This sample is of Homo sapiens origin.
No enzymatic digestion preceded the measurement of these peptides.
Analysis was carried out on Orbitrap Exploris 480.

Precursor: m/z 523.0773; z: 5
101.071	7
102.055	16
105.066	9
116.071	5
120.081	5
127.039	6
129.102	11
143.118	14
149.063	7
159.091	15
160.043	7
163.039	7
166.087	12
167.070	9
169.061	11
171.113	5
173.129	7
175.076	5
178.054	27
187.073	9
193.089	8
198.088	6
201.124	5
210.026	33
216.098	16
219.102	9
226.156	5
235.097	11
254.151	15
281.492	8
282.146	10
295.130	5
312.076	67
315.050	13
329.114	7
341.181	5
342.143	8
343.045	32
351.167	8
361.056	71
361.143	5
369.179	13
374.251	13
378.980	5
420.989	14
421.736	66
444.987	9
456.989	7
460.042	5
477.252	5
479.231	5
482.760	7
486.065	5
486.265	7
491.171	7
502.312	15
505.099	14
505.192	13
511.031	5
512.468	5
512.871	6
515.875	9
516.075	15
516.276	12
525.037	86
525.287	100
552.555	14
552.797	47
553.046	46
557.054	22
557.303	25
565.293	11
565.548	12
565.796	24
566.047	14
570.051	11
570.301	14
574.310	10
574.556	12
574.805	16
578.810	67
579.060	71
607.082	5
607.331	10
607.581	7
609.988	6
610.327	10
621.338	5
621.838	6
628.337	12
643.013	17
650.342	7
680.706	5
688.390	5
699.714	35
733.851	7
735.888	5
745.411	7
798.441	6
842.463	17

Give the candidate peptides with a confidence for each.
EGLSQGLVDREKGLSAEPGWQAKR
Certainty: 0.99
Lower-ranked matches: none in contention

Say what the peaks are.
101.07 = imm. Q | 102.06 = a1 | 159.09 = imm. W | 169.06 = b2-H2O | 187.07 = b2 | 281.49 = y7+++ | 282.15 = b3-H2O | 369.18 = b4-H2O | 374.25 = y3 | 421.74 = y7++ | 477.25 = y8-H2O++ | 502.31 = y4 | 565.29 = y10++ | 609.99 = y16+++ | 610.33 = y16+++ isotope | 621.84 = y11++ | 643.01 = y17+++ | 650.34 = y12++ | 680.71 = y18+++ | 688.39 = y5 | 699.71 = y19+++ | 745.41 = y6 | 842.46 = y7

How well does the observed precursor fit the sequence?
Error in ppm: -0.5 (calculated m/z 523.0776).

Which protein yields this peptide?
Chromogranin-A (CHGA, P10645), residues 204 to 227.